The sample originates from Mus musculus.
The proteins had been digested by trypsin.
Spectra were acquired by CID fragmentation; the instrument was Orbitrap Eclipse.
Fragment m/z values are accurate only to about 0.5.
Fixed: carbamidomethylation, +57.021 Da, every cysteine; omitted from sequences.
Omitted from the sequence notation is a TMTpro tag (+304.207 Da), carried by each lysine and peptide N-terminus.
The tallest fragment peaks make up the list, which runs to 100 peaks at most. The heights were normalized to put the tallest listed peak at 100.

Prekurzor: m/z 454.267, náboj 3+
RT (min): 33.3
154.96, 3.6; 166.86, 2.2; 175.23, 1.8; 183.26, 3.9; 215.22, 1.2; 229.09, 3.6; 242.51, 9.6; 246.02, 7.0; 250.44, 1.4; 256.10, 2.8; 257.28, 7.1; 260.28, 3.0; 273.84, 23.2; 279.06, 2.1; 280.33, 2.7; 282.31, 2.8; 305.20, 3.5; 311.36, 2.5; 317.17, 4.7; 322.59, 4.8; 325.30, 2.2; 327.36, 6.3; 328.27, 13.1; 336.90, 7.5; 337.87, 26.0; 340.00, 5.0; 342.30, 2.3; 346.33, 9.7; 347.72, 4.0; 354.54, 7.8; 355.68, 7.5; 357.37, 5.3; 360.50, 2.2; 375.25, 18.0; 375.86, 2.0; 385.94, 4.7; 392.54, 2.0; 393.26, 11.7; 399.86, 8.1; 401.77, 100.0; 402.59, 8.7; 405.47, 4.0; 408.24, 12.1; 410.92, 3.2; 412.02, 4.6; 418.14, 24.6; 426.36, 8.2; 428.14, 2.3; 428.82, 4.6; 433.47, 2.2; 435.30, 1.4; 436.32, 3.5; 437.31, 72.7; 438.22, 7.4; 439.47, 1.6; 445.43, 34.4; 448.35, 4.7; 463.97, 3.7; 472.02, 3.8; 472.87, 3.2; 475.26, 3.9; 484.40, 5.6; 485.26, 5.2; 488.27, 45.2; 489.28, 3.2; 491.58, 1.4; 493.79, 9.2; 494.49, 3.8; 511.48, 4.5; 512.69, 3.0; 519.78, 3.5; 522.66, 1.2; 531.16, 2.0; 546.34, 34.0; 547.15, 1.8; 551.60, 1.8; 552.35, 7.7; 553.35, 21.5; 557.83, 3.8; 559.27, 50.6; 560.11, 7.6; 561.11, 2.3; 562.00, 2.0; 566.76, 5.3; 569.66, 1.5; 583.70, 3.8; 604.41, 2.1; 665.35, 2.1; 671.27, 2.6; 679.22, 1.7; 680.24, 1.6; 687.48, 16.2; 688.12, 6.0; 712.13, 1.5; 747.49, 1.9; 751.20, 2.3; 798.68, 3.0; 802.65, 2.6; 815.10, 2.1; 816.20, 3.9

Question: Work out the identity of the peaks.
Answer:
- 375.25: y3
- 488.27: y4
- 559.27: y5
- 687.48: y6
- 408.24: y7²⁺
- 418.14: b1
- 546.34: b2
- 273.84: b2²⁺
- 337.87: b3²⁺
- 401.77: b4²⁺
- 437.31: b5²⁺
- 493.79: b6²⁺
- 489.28: y4 13C
- 547.15: b2 13C
- 560.11: y5 13C

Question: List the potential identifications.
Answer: LQQQALEAR
Reliability: 99%
Also possible: none

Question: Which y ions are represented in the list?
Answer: y3, y4, y5, y6 and y7.